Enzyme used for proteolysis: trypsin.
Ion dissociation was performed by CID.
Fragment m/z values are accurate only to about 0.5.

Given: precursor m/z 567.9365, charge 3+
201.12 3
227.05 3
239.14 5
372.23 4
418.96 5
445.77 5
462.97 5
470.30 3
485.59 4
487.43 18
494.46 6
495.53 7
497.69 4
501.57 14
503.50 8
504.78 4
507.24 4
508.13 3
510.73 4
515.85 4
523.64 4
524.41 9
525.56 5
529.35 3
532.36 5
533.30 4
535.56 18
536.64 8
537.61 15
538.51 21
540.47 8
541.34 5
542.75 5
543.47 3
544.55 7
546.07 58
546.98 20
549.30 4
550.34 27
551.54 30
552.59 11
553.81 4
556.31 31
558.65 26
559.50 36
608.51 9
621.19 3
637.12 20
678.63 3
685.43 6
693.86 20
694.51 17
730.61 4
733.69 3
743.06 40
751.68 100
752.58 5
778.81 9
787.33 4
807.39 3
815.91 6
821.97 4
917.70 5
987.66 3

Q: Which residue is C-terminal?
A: K, lysine.

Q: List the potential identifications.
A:
  AEDNGIEHRGQFSNK: confident

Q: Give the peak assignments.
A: 201.12 (b2); 487.43 (y8(2+)); 501.57 (y13(3+)); 540.47 (b10(2+)); 551.54 (y9(2+)); 608.51 (y10(2+)); 637.12 (y11(2+)); 693.86 (y12(2+)); 751.68 (y13(2+)); 778.81 (b14(2+)); 815.91 (y14(2+))